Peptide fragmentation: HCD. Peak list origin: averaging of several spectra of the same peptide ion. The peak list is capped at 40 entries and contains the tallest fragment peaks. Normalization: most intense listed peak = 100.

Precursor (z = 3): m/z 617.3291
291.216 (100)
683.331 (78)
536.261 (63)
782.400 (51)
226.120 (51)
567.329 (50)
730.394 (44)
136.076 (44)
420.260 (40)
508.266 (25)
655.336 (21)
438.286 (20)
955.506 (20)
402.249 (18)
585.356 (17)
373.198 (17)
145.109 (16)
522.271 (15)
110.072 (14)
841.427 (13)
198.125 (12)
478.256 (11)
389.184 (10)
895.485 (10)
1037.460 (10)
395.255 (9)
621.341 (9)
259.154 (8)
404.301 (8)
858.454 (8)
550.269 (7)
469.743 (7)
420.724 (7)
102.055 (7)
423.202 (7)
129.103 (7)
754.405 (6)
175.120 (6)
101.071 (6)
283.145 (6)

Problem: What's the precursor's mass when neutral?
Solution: The expression (m/z − 1.00728) × 3 evaluates to 1848.965 Da.

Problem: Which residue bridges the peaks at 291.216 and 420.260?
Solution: Gap 129.044: glutamate (E), residue mass 129.043.

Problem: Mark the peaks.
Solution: 291.216 y1, 420.260 y2, 567.329 y3, 730.394 y4, 858.454 y5, 955.506 y6, 478.256 y6²⁺, 259.154 b1, 373.198 b2, 536.261 b3, 683.331 b4, 782.400 b5, 895.485 b6, 402.249 y2-H2O, 841.427 y5-NH3, 420.724 y5-H2O²⁺, 469.743 y6-NH3²⁺, 508.266 a3, 655.336 a4, 754.405 a5, 198.125 internal-PQ-CO, 226.120 internal-PQ, 389.184 internal-PQY, 101.071 immonium Q, 102.055 immonium E, 136.076 immonium Y, 145.109 whole tag

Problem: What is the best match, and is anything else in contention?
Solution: [iTRAQ4plex]-NNYFVLPQYFEK[iTRAQ4plex] - confident

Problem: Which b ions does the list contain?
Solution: b1, b2, b3, b4, b5 and b6.